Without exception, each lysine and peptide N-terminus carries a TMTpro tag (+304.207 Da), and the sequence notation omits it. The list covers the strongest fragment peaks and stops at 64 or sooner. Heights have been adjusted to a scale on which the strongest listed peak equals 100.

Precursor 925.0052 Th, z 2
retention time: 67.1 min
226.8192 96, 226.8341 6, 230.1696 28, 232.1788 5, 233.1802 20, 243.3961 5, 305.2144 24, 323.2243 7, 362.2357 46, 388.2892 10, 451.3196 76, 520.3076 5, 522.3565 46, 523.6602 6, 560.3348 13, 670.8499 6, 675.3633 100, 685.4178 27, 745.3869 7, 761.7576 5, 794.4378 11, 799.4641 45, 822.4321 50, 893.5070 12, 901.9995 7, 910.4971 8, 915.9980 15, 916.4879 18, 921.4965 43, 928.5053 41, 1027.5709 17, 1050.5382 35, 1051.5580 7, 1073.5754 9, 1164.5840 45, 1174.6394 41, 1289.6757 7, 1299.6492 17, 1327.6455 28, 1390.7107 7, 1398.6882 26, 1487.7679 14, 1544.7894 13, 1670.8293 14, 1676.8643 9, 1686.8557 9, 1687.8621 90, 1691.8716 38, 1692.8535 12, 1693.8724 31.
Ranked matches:
1. GPTDFVENYAK (confidence 99%)
Mods: only the fixed ones
Precursor mass error: +2.4 ppm
Matched intensity: 65%
Bond coverage: 10 of 10
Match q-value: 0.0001
Observed mass: 1847.996 Da
Annotation: [(675.36, "b4"), (451.32, "y1"), (822.43, "b5"), (362.24, "b1"), (522.36, "y2"), (1164.58, "b8"), (799.46, "y4"), (921.50, "b6"), (1174.64, "y7"), (928.51, "y5"), (1050.54, "b7"), (1327.65, "b9"), (685.42, "y3"), (1398.69, "b10"), (305.21, "whole tag"), (916.49, "prec-NH3++"), (1299.65, "a9"), (1027.57, "y6"), (916.00, "prec-H2O++"), (1487.77, "y10"), (560.33, "b3"), (893.51, "a6"), (794.44, "a5"), (910.50, "y5-H2O"), (1289.68, "y8"), (1390.71, "y9")]

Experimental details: The protein sample was treated with trypsin for digestion. Data were collected on Orbitrap Fusion Lumos.